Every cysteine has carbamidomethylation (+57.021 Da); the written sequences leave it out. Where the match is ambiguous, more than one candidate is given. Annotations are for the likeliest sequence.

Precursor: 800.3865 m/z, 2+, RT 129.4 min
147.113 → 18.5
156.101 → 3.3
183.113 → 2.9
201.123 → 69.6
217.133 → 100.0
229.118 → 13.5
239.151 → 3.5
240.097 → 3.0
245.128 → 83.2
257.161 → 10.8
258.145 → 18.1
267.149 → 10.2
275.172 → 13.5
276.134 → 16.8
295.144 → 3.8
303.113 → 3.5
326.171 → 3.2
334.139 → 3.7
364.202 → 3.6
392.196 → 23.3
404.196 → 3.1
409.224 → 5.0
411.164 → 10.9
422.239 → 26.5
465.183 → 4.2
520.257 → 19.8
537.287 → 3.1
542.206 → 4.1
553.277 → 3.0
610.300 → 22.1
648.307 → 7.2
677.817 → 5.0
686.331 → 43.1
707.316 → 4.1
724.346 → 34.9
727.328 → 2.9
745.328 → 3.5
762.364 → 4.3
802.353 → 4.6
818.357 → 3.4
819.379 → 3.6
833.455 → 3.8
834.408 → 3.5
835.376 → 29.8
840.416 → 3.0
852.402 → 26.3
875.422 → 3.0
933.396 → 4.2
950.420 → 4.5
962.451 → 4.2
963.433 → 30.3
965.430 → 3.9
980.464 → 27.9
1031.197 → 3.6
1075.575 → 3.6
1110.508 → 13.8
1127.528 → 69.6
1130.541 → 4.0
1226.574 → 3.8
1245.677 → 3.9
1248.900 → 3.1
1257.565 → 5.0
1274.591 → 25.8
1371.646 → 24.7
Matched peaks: int. PF-CO at 217.133, int. PF at 245.128, a(2) at 201.123, y(9) at 1127.528, y(11)²⁺ at 686.331, y(6) at 724.346, y(8)-NH3 at 963.433, y(7)-NH3 at 835.376, y(8) at 980.464, y(3) at 422.239, y(7) at 852.402, y(10) at 1274.591, y(11) at 1371.646, int. PFF at 392.196, y(5) at 610.300, int. PFFQ at 520.257, y(1) at 147.113, y(2)-NH3 at 258.145, int. FQ at 276.134, y(9)-NH3 at 1110.508, b(2) at 229.118, y(2) at 275.172, y(2)-H2O at 257.161, int. FF-CO at 267.149, y(11)-NH3²⁺ at 677.817, y(10)-NH3 at 1257.565, y(6)-NH3 at 707.316, int. FF at 295.144, int. NGM at 303.113, b(3) at 326.171, y(4) at 553.277
Proposed sequence: DIPFFQQNGMFQK
Chance of being right: 0.99
Runners-up: none in contention
Modifications: none; Chemical formula: C74H106N18O20S; Monoisotopic mass: 1598.7551 Da; Intensity explained: 86%; Bonds covered: 11 of 12; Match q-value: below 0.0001; Source protein: Uncharacterized protein (Bd2456, Q6MKE2); Residues: 125-137; Stretches of unproven order: D1-I2

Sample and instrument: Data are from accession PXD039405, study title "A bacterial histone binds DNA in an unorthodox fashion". The sample: organism: Bdellovibrio bacteriovorus; material: cells; extract: whole cell extract; method: Q Exactive, HCD, 120 min gradient. The proteins were cleaved with trypsin. The technique used to fragment the peptides was HCD.